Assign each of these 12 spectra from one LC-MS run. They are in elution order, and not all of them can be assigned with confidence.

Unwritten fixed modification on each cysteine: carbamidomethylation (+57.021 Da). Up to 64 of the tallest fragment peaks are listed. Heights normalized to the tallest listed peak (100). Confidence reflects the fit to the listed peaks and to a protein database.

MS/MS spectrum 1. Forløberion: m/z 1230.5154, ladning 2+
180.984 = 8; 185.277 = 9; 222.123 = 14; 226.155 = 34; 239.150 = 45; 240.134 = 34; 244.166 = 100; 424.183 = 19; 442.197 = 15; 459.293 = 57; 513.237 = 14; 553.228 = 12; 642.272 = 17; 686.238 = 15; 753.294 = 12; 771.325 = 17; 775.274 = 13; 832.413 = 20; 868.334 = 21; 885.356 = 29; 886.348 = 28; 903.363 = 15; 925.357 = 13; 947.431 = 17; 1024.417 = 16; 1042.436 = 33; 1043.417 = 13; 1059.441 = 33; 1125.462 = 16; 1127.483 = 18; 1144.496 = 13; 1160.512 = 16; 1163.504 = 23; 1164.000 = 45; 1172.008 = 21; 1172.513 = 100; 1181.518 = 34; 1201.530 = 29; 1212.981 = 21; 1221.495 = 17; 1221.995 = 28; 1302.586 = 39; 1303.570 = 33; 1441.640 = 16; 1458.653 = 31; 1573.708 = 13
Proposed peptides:
1) QKSDAEEDGVTGS(ph)QDEEDSKPK via the M+1 peak [0.85]
Modified residues: phosphorylation on S13
Theoretical neutral mass: 2458.0021 Da
Protein match: Calnexin (Canx, P35564)
Species: Mus musculus
Assigned peaks:
y2 244.166
y4 459.293
b2-H2O 239.150
y12-H3PO4 1302.586
y2-H2O 226.155
b2-NH3 240.134
b10 1059.441
b10-NH3 1042.436
y14-H3PO4 1458.653
b8-H2O 885.356
y11-H3PO4 1201.530
prec-NH3++ 13C 1221.995
b8-NH3 886.348
y7 832.413
y8 947.431
b7-NH3 771.325
prec-NH3++ 1221.495
b6-NH3 642.272
b11 1160.512
b4-NH3 442.197
b8 903.363
b5-NH3 513.237
y10-H3PO4 1144.496
y15-H3PO4 1573.708

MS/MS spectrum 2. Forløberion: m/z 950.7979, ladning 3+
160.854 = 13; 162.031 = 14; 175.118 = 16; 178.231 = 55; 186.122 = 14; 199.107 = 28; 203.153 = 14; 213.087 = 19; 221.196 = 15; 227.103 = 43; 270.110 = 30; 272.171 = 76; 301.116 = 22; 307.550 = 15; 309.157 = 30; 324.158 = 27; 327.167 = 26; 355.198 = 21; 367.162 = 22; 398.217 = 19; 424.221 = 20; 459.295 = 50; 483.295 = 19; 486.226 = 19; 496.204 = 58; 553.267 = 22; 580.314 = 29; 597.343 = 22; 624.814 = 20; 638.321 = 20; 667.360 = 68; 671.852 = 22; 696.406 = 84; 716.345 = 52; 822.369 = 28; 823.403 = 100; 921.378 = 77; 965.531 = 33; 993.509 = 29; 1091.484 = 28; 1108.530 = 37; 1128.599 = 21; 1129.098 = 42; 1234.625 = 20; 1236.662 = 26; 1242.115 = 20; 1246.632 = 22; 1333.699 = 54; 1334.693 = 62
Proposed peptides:
1) GPDPEPTQPGTVKNPPEAATAPAS(ph)PKSK via the M+1 peak [0.90]
Modified residues: phosphorylation on S24
Theoretical neutral mass: 2848.3644 Da
Protein match: Neural cell adhesion molecule 1 (Ncam1, P13595)
Species: Mus musculus
Assigned peaks:
y7-H3PO4 696.406
y14-H3PO4++ 667.360
y14-H3PO4 13C 1334.693
b5 496.204
y14-H3PO4 1333.699
y14++ 716.345
y4 459.295
y23-H3PO4++ 13C 1129.098
y11 1108.530
y20-H3PO4++ 965.531
b3 270.110
int NPP 309.157
b8 822.369
int PEP 324.158
y13-H3PO4 1236.662
int PTQ 327.167
int PEPTQ 553.267
b4 367.162
int PGTV 355.198
y23-H3PO4++ 1128.599
int PTQP 424.221
y24++ 1242.115
int PGTVK 483.295

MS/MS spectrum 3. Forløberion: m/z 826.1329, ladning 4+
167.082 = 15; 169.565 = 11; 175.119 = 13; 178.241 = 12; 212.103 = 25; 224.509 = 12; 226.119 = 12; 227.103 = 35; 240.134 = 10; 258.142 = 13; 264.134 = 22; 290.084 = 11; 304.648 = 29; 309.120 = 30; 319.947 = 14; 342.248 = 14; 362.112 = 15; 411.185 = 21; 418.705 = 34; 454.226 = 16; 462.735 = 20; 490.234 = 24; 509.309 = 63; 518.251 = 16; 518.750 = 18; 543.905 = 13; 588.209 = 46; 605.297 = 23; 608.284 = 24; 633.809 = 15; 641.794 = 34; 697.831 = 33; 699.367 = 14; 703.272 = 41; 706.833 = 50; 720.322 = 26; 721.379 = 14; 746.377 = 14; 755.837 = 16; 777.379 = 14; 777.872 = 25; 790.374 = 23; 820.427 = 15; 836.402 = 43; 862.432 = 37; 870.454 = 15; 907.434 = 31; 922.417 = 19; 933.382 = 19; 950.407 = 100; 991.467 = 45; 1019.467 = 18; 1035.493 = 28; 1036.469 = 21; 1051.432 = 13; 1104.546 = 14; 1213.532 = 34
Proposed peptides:
1) REHANIDAQSGSQAPNPSTTIS(ph)PGKS(ph)PPPAK via the M+1 peak [0.25]
2) REHANIDAQSGSQAPNPS(ph)TTIS(ph)PGKSPPPAK via the M+1 peak [0.05]
3) REHANIDAQSGSQAPNPS(ph)TTISPGKS(ph)PPPAK via the M+1 peak [0.05]
The doubt is over which residue is modified.
Assigned peaks (first sequence):
y5 509.309
b7 836.402
b7++ 418.705
b13++ 697.831
b8 907.434
b5++ 304.648
b9 1035.493
b5 608.284
b18-NH3++ 922.417
b9++ 13C 518.750
b8++ 454.226
b9++ 518.251
y14-NH3++ 755.837
int S(ph)PP 362.112
b6 721.379

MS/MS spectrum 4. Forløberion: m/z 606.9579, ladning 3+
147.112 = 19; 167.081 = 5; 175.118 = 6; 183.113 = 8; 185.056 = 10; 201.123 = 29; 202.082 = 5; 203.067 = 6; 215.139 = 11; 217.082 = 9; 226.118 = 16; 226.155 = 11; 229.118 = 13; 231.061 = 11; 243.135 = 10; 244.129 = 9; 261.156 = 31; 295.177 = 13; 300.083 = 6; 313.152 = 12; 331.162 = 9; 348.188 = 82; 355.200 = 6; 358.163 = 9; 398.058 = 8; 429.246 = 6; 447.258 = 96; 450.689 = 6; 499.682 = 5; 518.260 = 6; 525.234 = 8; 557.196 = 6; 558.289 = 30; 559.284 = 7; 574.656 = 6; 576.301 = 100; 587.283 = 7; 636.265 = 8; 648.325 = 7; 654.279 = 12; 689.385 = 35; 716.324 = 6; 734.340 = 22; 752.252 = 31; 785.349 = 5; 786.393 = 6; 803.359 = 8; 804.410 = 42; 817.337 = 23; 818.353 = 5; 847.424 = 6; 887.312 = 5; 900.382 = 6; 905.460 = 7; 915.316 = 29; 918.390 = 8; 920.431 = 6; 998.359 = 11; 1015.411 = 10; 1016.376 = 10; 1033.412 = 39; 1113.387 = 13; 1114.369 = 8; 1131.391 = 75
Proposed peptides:
1) S(ph)KTLLSTSGGSADIDASK via the M+1 peak [0.40]
2) SKTLLS(ph)TSGGSADIDASK via the M+1 peak [0.10]
The doubt is over which residue is modified.
Assigned peaks (first sequence):
y1 147.112
y6 648.325
b9-H3PO4++ 429.246
y10 920.431

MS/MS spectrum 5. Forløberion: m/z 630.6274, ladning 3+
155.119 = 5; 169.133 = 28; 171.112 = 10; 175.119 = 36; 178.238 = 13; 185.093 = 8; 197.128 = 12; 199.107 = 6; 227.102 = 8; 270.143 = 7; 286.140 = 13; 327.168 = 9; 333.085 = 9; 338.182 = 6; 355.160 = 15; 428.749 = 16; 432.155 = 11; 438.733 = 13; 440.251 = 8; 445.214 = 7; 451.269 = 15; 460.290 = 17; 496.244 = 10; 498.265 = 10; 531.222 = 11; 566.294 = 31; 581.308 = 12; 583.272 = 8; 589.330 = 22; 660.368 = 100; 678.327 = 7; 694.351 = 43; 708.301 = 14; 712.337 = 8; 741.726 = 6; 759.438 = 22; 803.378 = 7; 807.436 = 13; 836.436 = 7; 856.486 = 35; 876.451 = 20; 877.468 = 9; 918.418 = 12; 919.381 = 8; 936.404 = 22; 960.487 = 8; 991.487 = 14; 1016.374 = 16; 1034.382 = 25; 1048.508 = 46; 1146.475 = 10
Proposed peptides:
1) ES(ph)HLSN(deam)GLDPVAETAIR [0.90]
Modified residues: phosphorylation on S2 and deamidation on N6
Theoretical neutral mass: 1888.8568 Da
Assigned peaks:
y6 660.368
y1 175.119
y8 856.486
b9 1034.382
y5 589.330
y7 759.438
b9-H3PO4 936.404
y4 460.290
y8++ 428.749
b9-H2O 1016.374
b7-H3PO4 708.301
int N(deam)GL 286.140
int HLS 338.182

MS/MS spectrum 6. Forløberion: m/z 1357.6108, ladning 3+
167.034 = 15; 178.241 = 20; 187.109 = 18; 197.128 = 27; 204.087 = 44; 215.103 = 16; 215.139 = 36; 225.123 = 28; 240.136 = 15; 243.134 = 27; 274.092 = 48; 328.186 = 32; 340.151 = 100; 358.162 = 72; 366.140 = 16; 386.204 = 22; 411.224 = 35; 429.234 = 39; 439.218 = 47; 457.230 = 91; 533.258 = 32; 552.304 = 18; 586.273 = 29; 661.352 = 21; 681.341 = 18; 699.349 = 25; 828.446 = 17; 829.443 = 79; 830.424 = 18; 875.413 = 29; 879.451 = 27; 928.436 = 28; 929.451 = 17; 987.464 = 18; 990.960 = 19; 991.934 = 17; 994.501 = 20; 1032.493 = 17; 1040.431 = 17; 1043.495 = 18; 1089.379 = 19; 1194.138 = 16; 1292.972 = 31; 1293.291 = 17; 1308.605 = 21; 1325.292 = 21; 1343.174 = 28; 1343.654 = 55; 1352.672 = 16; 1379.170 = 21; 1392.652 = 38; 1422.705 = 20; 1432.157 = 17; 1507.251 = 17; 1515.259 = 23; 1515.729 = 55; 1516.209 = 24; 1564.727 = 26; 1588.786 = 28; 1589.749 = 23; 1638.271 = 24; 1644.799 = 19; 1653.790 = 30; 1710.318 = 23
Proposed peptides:
1) EIDVLEFGESAPAASKENSAAPS(ph)PGRPQSAS(ph)PAKEEQK via the M+1 peak [0.50]
2) EIDVLEFGESAPAASKENSAAPSPGRPQS(ph)AS(ph)PAKEEQK via the M+1 peak [0.20]
3) EIDVLEFGESAPAASKENSAAPS(ph)PGRPQS(ph)ASPAKEEQK via the M+1 peak [0.10]
The doubt is over which residue is modified.
Assigned peaks (first sequence):
b3-H2O 340.151
b4 457.230
y7 829.443
b3 358.162
b4-H2O 439.218
a4 429.234
a2 215.139
int IDV 328.186
y4 533.258
y17-H3PO4++ 928.436
b2-H2O 225.123
b2 243.134
y3-H2O 386.204
y5 661.352
b5-H2O 552.304
b6-H2O 681.341
b9 1032.493
int APA 240.136

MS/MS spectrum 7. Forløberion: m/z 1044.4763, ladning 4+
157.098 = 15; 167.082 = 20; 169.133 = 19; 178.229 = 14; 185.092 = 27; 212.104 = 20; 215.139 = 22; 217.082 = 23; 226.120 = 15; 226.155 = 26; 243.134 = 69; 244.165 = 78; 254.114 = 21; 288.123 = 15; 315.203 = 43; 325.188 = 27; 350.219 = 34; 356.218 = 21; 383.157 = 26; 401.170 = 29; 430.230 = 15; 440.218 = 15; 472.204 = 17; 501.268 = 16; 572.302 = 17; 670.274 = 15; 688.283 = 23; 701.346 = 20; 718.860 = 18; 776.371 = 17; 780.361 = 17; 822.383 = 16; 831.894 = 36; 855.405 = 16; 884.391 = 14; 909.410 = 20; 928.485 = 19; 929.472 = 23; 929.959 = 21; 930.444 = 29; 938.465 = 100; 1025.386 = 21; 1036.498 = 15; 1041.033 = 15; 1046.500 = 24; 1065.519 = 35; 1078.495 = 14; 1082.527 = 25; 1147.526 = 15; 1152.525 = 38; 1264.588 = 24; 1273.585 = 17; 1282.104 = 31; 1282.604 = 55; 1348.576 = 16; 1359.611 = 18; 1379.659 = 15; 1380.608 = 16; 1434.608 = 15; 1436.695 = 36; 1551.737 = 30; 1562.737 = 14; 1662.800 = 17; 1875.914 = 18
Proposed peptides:
1) IELPNS(ph)TSTEVEMTPSSEASEPVQN(deam)GNLSHNIEAADAPK [0.90]
Modified residues: phosphorylation on S6 and deamidation on N25
Theoretical neutral mass: 4173.8573 Da
Protein match: Sodium/potassium/calcium exchanger 2 (Slc24a2, Q8BUN9)
Species: Mus musculus
Assigned peaks:
y18++ 938.465
y2 244.165
b2 243.134
b12-H3PO4 1282.604
y3 315.203
y16-NH3++ 831.894
y14 1436.695
y10 1065.519
y25++ 1282.104
y15 1551.737
int PSSE 401.170
int LPN 325.188
int PS 185.092
y2-H2O 226.155
y20++ 1046.500
y18-H2O++ 929.472
int SE 217.082
a2 215.139
y18-NH3++ 929.959
b3 356.218
int PN 212.104
int PS-H2O 167.082
y7 701.346
y9 928.485
y14++ 718.860
y18 1875.914
int PSSEA 472.204
y25-NH3++ 1273.585
y15++ 776.371
y6 572.302
b12 1380.608
y5 501.268
y4 430.230
int PS-CO 157.098

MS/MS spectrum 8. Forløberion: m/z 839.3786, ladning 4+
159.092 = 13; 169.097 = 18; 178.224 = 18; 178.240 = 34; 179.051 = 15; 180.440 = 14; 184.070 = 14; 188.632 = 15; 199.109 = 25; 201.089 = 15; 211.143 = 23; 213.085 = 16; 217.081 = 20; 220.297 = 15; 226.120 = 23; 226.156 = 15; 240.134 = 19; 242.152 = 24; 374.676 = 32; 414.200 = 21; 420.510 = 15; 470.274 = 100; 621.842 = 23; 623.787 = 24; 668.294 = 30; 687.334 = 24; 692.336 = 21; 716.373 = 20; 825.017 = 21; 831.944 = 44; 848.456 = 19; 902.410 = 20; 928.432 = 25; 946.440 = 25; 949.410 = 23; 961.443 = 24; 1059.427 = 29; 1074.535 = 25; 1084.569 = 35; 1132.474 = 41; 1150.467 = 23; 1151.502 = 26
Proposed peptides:
1) SPGAFDMSGVGGSLAESVGS(ph)PPPAATPTPT(ph)PPTR via the M+1 peak [0.30]
2) SPGAFDMSGVGGSLAESVGS(ph)PPPAATPT(ph)PTPPTR via the M+1 peak [0.15]
The doubt is over which residue is modified.
Assigned peaks (first sequence):
y4 470.274
b13-H2O 1132.474
y6++ 374.676
y8-H2O 928.432
y8 946.440
b10 949.410
int PGA 226.120
y13++ 692.336
y17++ 902.410
int PAA 240.134
y8-H3PO4 848.456

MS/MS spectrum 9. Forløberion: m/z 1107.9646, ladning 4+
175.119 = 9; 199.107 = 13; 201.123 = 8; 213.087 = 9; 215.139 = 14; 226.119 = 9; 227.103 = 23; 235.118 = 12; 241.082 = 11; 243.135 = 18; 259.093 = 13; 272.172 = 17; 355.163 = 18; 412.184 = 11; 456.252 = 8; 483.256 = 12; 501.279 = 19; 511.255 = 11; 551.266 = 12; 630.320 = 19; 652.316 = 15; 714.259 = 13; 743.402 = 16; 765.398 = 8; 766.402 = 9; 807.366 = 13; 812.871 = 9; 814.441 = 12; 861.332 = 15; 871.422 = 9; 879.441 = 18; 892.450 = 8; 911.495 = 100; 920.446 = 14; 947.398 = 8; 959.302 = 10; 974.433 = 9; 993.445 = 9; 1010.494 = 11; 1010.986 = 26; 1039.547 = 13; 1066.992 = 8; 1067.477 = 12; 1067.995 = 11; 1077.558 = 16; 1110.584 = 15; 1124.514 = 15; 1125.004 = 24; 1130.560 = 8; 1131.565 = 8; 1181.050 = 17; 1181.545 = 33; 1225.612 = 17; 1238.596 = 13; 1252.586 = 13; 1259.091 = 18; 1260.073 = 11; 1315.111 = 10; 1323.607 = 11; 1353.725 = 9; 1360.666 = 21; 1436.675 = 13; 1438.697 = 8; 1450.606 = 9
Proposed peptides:
1) TSES(ph)S(ph)EEFLEEEPEQGVIDFEDESGDKDAQPALETQPR via the M+1 peak [0.20]
2) TS(ph)ESS(ph)EEFLEEEPEQGVIDFEDESGDKDAQPALETQPR via the M+1 peak [0.15]
3) TS(ph)ES(ph)SEEFLEEEPEQGVIDFEDESGDKDAQPALETQPR via the M+1 peak [0.15]
4) T(ph)S(ph)ESSEEFLEEEPEQGVIDFEDESGDKDAQPALETQPR via the M+1 peak [0.10]
The doubt is over which residue is modified.
Assigned peaks (first sequence):
y8 911.495
y21++ 13C 1181.545
y5 630.320
y4 501.279
int PEQ 355.163
y23++ 1259.091
y21++ 1181.050
y11 1225.612
y2 272.172
y6 743.402
y10 1110.584
y20++ 1124.514
y9 1039.547
y7 814.441
int PEQGV 511.255
int PEQG 412.184
b8-H3PO4 959.302
y1 175.119
y18++ 993.445
y16++ 871.422
y12 1353.725
y19++ 1066.992
y8++ 456.252

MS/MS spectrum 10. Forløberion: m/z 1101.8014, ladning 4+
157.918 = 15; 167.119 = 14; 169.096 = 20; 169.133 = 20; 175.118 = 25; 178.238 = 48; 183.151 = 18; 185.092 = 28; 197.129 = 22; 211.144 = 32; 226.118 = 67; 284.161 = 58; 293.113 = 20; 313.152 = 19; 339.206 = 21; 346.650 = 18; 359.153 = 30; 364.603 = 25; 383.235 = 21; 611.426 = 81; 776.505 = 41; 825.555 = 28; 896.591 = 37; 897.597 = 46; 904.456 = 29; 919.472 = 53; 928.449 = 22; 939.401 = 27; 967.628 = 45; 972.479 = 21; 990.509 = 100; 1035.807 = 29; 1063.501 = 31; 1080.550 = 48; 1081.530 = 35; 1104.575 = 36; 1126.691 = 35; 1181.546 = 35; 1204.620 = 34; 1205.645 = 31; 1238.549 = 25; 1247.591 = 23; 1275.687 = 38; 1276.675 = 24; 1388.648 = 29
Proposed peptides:
1) LKDVGGEAFYPLLEDDQSNLPHSNSNNELS(ph)AAATLPLIIR via the M+2 peak [0.30]
2) LKDVGGEAFYPLLEDDQS(ph)NLPHSNSNNELSAAATLPLIIR via the M+2 peak [0.05]
The doubt is over which residue is modified.
Assigned peaks (first sequence):
y5 611.426
b10 1080.550
y8 13C 897.597
y9 967.628
y8 896.591
y22-NH3++ 1204.620
b10-NH3 1063.501
y11 1205.645
y7 825.555
y1 175.118
b3-H2O 339.206

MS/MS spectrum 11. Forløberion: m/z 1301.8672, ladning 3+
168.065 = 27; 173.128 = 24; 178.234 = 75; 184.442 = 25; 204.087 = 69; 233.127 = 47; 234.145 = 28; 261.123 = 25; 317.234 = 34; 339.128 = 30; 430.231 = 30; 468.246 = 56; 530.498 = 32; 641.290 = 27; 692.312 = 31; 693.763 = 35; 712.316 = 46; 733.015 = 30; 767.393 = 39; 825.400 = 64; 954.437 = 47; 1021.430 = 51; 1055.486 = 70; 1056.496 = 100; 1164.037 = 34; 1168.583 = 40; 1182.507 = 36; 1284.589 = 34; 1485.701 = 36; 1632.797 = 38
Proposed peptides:
1) GLPYGGS(ph)CGGGIDGGGSSVTTSGEFS(ph)NDITELEDSFSK via the M+2 peak [0.10]
2) GLPYGGSCGGGIDGGGSS(ph)VTTSGEFS(ph)NDITELEDSFSK via the M+2 peak [0.10]
3) GLPYGGSCGGGIDGGGS(ph)SVTTSGEFS(ph)NDITELEDSFSK via the M+2 peak [0.10]
4) GLPYGGSCGGGIDGGGSSVTTS(ph)GEFS(ph)NDITELEDSFSK via the M+2 peak [0.05]
The doubt is over which residue is modified.
Assigned peaks (first sequence):
y9 13C 1056.496
y9 1055.486
y7 825.400
y4 468.246
y8 954.437
y6 712.316
y10 1168.583
y2 234.145

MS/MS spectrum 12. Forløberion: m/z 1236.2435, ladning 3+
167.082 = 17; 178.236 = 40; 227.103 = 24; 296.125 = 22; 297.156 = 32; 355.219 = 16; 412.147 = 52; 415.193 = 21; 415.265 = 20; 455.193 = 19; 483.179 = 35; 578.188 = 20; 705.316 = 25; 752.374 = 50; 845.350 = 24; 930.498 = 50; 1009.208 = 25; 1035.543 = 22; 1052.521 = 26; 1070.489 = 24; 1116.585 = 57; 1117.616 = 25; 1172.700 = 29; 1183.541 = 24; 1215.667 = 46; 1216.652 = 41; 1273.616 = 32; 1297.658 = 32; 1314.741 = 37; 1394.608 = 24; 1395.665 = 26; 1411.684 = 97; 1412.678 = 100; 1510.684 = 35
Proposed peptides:
1) TGSESSRPNT(ph)ALLDPSS(ph)PEFSAVVSVGDWLQAIK via the M+1 peak [0.25]
2) T(ph)GSESSRPNTALLDPSS(ph)PEFSAVVSVGDWLQAIK via the M+1 peak [0.10]
3) TGSES(ph)SRPNTALLDPSS(ph)PEFSAVVSVGDWLQAIK via the M+1 peak [0.10]
4) TGS(ph)ESSRPNTALLDPSS(ph)PEFSAVVSVGDWLQAIK via the M+1 peak [0.10]
The doubt is over which residue is modified.
Assigned peaks (first sequence):
b14-H3PO4 13C 1412.678
b14-H3PO4 1411.684
y10 1116.585
y8 930.498
y11 1215.667
y12 1314.741
y25++ 1395.665
b7 705.316
b11-H3PO4 1070.489
b12-H3PO4 1183.541
b13 1394.608
int DWL 415.193

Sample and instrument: The sample was prepared from Mus musculus. Sample details: strain: C57; material: sensorimotor cortex homogenate; treatment: monomeric alpha-synuclein (control); time: 3 months post-injection; extract: phosphopeptide enrichment (PolyMAC). Proteolytic enzyme: trypsin. Spectra were recorded on Orbitrap Fusion Lumos using HCD fragmentation.